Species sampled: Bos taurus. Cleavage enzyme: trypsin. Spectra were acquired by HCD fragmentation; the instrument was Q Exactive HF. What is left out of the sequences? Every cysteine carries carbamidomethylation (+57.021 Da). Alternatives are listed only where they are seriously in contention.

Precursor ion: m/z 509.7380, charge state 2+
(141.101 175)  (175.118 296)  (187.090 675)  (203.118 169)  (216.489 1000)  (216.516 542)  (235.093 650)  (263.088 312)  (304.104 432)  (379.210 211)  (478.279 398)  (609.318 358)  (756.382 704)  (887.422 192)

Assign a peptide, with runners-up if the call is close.
MMFMGFVR (99%)

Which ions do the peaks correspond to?
756.382,y6
235.093,a2
478.279,y4
609.318,y5
263.088,b2
175.118,y1
887.422,y7

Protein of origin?
Peroxiredoxin-like 2A (PRXL2A, Q3ZBK2), residues 137 to 144.